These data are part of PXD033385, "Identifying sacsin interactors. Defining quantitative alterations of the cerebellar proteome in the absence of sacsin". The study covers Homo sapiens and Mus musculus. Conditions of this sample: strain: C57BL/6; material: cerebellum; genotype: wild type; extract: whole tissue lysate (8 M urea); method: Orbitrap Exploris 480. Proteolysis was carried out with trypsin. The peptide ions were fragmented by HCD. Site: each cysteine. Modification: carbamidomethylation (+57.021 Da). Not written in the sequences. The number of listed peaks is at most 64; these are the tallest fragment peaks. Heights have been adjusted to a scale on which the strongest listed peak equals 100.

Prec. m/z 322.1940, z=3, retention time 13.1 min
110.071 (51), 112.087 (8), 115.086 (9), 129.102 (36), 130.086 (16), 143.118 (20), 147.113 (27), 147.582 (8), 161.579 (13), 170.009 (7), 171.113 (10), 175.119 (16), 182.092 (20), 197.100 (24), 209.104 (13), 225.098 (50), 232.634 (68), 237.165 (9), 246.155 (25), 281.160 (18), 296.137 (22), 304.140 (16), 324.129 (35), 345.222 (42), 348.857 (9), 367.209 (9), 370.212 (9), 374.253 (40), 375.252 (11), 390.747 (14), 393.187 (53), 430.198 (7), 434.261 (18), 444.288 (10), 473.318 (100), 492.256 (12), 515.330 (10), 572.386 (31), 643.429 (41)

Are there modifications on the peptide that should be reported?
No, nothing to report.

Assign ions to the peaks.
147.113 y1 +K | 374.253 y3 +AR | 473.318 y4 +V | 237.165 y4 2+ | 572.386 y5 +V | 643.429 y6 +A | 390.747 y7 2+ +H | 434.261 y8 2+ +S | 161.579 b3 2+ +PSH | 393.187 b4 +A | 197.100 b4 2+ | 492.256 b5 +V | 129.102 y1-H2O | 130.086 y1-NH3 | 304.140 b3-H2O | 143.118 internal AV-CO | 171.113 internal AV | 209.104 internal HA | 225.098 internal SH | 296.137 internal SHA | 110.071 H immonium | 112.087 R-NH3 immonium

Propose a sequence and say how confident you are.
PSHAVVARK, 99%

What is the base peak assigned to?
Identity of m/z 473.318: y4 - the last 4 residues (VARK), charge 1+.